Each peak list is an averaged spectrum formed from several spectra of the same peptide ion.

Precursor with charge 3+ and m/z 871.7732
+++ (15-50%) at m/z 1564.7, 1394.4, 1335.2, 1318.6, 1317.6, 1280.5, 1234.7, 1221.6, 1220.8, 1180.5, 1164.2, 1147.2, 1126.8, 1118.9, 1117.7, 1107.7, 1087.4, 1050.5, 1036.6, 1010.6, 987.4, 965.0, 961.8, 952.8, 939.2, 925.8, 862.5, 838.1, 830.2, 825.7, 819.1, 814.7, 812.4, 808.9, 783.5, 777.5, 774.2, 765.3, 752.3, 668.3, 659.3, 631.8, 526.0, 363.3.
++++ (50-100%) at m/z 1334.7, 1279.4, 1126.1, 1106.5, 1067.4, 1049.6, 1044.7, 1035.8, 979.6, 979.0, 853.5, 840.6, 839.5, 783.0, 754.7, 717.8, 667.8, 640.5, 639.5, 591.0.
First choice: GVFGAM(ox)M(ox)NVQLVNNGPVTILYDTK
Certainty: 0.99
Formula: C115H185N29O36S2; Theoretical neutral mass: 2612.2978 Da; Explained intensity: 45%
Annotated peaks:
  363.3 y3
  631.8 b12-H2O²⁺ or b12-NH3²⁺
  639.5 y5
  640.5 b12²⁺
  667.8 y12²⁺
  717.8 y13²⁺
  752.3 y6
  754.7 b14²⁺
  774.2 y14²⁺
  783.0 b15²⁺
  838.1 y15²⁺
  853.5 y7
  1044.7 b20²⁺
  1049.6 y9
  1050.5 y9 iso1
  1067.4 b10
  1106.5 y10
  1107.7 y10 iso1
  1126.1 b21²⁺
  1180.5 b11
  1220.8 y11
  1334.7 y12
  1564.7 b15

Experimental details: The sample originates from Schizosaccharomyces pombe. Method used for fragmentation: CID. The fragment scans are low resolution (about ±0.5 m/z).